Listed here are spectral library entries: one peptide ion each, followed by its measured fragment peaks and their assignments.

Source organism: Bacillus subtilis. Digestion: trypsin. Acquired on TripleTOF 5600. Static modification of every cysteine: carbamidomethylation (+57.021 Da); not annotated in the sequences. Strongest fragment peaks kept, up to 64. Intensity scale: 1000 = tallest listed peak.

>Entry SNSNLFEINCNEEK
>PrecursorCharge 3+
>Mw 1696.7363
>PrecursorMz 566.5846
        mass       Height        label
      84.046          217 immonium E-H2O
      84.083          280
      86.096          880 immonium L/I
     102.055          279   immonium E
     110.072          217
     115.051          155
     120.079         1000   immonium F
     120.093          186
     129.104          155
     133.041          155 immonium C(cam)
     136.072          225
     147.110          186
     174.093          155
     175.120          186
     183.113          155
     184.071          310       b2-H2O
     185.091          163
     197.128          225
     200.139          172
     201.136          195
     202.082          588           b2
     213.102          186
     215.131          326
     225.117          248
     226.083          155
     240.131          155
     244.095          155
     249.127          341
     252.065          217
     254.076          248
     257.141          155
     258.142          217       y2-H2O
     270.143          155
     275.076          558
     275.107          155
     276.147          163
     277.120          217
     280.136          155
     281.086          155
     289.119          248           b3
     299.099          155
     315.156          155
     323.100          279
     341.109          349
     367.158          186
     368.135          164
     373.131          186
     373.181          163
     385.141          310       b4-H2O
     387.186          279       y3-H2O
     404.127          341
     453.198          194
     454.182          155
     474.253          155
     481.209          186
     497.164          163
     516.240          186           b5
     519.244          225           y4
     601.257          217
     679.267          465           y5
     776.282          248       y6-NH3
     793.292          187
     793.323          527           y6
     906.386          287           y7
Estimated confidence: 0.99